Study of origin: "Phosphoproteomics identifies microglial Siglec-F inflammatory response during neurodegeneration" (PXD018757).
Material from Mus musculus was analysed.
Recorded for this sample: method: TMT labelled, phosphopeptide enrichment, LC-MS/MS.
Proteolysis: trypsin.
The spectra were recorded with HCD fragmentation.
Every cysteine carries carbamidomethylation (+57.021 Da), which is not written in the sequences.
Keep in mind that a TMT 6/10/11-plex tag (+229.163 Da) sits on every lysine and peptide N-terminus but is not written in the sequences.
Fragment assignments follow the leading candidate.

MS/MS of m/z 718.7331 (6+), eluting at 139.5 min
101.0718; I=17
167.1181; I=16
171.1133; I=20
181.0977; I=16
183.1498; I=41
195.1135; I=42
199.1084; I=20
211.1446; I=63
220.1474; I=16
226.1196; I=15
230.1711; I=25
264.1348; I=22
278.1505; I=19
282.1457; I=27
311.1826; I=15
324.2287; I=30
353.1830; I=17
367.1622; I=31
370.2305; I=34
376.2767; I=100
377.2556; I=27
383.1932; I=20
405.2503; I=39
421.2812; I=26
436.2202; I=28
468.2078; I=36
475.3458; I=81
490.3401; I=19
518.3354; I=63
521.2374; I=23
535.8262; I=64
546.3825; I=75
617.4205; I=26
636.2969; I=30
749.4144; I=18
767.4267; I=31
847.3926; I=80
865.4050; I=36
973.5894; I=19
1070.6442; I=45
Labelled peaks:
m/z 376.28: y1 +K
m/z 475.35: y2 +V
m/z 546.38: y3 +A
m/z 617.42: y4 +A
m/z 973.59: y8
m/z 1070.64: y9 +P
m/z 535.83: y9++
m/z 468.21: b2 +AS(+79.97)
m/z 636.30: b4 +PA
m/z 865.41: b6 +TQ
m/z 370.23: b2-H3PO4
m/z 767.43: b6-H3PO4
m/z 847.39: b6-H2O
m/z 167.12: internal PP-CO
m/z 171.11: internal AV
m/z 181.10: internal TP-H2O
m/z 183.15: internal PL-CO
m/z 195.11: internal PP
m/z 199.11: internal TP
m/z 211.14: internal PL
m/z 226.12: internal QP
m/z 264.13: internal PPS-H2O
m/z 282.15: internal PPS
m/z 324.23: internal PLL
m/z 353.18: internal TPGP
m/z 367.16: internal PGPD
m/z 383.19: internal PPST
m/z 405.25: internal PPPL
m/z 421.28: internal PPLL
m/z 518.34: internal PPPLL
m/z 101.07: immonium Q
m/z 230.17: cleaved tag
Top candidate: AS(+79.97)PATQPPPLLPPSTPGPDATVVGSAPTPLLPPSATAAVK
Estimated probability: 0.60
Also possible: nothing close